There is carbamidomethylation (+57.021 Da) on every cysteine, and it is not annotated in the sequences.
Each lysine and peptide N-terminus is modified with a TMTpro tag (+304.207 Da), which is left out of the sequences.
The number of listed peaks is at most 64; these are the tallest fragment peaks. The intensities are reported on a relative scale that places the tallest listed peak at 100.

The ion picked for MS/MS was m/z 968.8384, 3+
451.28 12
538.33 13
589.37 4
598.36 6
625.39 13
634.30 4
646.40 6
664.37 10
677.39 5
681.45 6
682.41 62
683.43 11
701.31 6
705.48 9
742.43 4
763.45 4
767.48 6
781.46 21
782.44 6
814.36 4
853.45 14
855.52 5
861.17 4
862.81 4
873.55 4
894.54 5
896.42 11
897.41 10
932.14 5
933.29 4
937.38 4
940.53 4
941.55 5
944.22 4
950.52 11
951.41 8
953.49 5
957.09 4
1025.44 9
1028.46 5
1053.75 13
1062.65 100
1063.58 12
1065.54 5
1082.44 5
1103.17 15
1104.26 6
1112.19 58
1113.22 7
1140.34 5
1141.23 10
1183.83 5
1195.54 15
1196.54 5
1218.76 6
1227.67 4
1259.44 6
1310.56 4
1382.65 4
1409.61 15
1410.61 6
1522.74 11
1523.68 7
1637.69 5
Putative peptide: YGELEEGIDVLDSDGNLVGSSK
Chance of being right: 99%
PTMs: only the fixed ones
Formula: C113[13C]14H204N26[15N]4O46
Monoisotopic mass: 2903.4897 Da
Matched intensity: 72%
Backbone bonds with an ion: 17 of 21
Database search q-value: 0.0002
From protein: Sideroflexin-5 (SFXN5, Q8TD22)
Residues whose order the peaks leave open: Y1-L4, G15-N16
Marked peaks: [(451.28, "y1"), (538.33, "y2"), (625.39, "y3"), (634.30, "y10^2+"), (664.37, "y4-H2O"), (682.41, "y4"), (683.43, "y4 isotope"), (705.48, "b10^2+"), (763.45, "y5-H2O"), (767.48, "b4"), (781.46, "y5"), (782.44, "y5 isotope"), (855.52, "y14^2+"), (862.81, "b13^2+"), (894.54, "y6"), (896.42, "b5"), (1025.44, "b6"), (1053.75, "b17-H2O^2+"), (1062.65, "b17^2+"), (1065.54, "y8"), (1082.44, "b7"), (1103.17, "b18-H2O^2+"), (1112.19, "b18^2+"), (1195.54, "b8"), (1196.54, "b8 isotope"), (1227.67, "b21^2+"), (1310.56, "b9"), (1382.65, "y11"), (1409.61, "b10"), (1410.61, "b10 isotope"), (1522.74, "b11"), (1523.68, "b11 isotope"), (1637.69, "b12")]

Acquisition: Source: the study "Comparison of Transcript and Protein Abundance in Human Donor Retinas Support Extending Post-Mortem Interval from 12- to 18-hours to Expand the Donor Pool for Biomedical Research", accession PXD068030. The biological material was derived from Homo sapiens. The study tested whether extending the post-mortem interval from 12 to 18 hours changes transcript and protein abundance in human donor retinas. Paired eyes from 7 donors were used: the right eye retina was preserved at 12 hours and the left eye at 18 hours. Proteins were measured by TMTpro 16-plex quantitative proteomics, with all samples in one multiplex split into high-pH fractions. Sample conditions: material: retina (macular punch inferior to fovea); mixed in multiplex: post-mortem interval 12 h and 18 h, 7 donors; fraction: high pH fraction 21% acetonitrile. Proteins were cut into peptides with trypsin. Acquisition details: instrument Orbitrap Eclipse, fragmentation CID. Low-resolution MS/MS; allow 0.5 m/z on fragment masses.